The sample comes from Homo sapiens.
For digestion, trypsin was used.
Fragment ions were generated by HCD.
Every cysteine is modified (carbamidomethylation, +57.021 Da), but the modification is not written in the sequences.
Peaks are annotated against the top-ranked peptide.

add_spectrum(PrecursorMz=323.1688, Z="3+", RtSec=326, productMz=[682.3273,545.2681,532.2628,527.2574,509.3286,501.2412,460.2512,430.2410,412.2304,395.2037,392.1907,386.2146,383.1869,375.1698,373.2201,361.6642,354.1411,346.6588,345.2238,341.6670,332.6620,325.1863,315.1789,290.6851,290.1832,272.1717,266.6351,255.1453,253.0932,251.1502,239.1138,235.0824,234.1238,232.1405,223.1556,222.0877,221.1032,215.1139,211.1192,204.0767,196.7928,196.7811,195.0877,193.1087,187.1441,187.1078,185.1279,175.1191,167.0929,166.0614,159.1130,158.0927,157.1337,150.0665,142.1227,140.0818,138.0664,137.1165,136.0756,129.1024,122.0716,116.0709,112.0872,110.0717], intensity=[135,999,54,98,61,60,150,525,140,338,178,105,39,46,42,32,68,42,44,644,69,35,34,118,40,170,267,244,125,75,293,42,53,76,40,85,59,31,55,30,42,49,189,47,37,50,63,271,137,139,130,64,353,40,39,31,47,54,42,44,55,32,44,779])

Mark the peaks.
y1 = 175.1191 | y2 = 272.1717 | y3 = 373.2201 | y4 = 430.2410 | y5 = 545.2681 | y6 = 682.3273 | y6^2 = 341.6670 | y7^2 = 392.1907 | b2 = 185.1279 | y1-17 = 158.0927 | y2-17 = 255.1453 | y4-18 = 412.2304 | y5-18 = 527.2574 | y6-18^2 = 332.6620 | y7-18^2 = 383.1869 | a2 = 157.1337 | int(TH-28) = 211.1192 | int(TH-18) = 221.1032 | int(TH) = 239.1138 | int(HN(deam)) = 253.0932 | int(THN(deam)) = 354.1411 | immonium H = 110.0717 | immonium R-17 = 112.0872

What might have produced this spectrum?
ALTHN(deam)GTPR
Probability correct: 0.99

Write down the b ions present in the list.
b2.

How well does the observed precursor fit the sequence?
The calculated m/z comes out at 323.1700, for an error of -3.8 ppm.

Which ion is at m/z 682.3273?
m/z 682.3273 represents y6, namely the last 6 residues (HNGTPR), charge 1+.

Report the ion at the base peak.
The annotation at m/z 545.2681 is y5, which stands for the last 5 residues (NGTPR), charge 1+.